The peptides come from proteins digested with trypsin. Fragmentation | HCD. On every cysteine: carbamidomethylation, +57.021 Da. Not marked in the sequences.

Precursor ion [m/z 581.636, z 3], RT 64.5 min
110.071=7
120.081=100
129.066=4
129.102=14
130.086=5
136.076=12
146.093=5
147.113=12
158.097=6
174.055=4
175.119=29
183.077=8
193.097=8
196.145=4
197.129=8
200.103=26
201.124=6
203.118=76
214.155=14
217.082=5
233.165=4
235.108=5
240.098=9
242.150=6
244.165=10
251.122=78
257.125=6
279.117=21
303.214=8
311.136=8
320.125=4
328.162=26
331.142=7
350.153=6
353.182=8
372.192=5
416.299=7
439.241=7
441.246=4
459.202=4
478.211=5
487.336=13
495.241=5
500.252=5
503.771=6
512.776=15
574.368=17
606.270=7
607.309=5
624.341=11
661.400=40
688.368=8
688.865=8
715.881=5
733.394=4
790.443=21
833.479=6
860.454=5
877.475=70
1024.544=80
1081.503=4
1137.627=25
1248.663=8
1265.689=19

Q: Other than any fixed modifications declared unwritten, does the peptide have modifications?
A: No modification to report.

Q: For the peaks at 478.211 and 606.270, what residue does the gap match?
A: It works out to 128.059, which fits glutamine (Q) (residue mass 128.059).

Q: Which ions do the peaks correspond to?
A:
ion	m/z
y1 +R	175.119
y2 +K	303.214
y3 +L	416.299
y4 +A	487.336
y5 +S	574.368
y6 +S	661.400
y7 +E	790.443
y8 +S	877.475
y8 2+	439.241
y9 +F	1024.544
y9 2+	512.776
y10 +I	1137.627
y11 +Q	1265.689
b2 +FM	279.117
b3 +A	350.153
b4 +Q	478.211
b5 +Q	606.270
y8-NH3	860.454
y9-H2O 2+	503.771
y11-NH3	1248.663
y11-H2O 2+	624.341
y12-H2O 2+	688.368
y12-NH3 2+	688.865
a2	251.122
int AQ	200.103
int QI-CO	214.155
int SE	217.082
int FS	235.108
int QI	242.150
int QQ	257.125
int AQQ	328.162
int MAQ	331.142
int AQQI	441.246
int MAQQ	459.202
imm(F)	120.081

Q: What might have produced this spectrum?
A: FMAQQIFSESSALKR [99%]

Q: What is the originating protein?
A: Acrosomal protein KIAA1210 (KIAA1210, Q9ULL0), residues 1199 to 1213.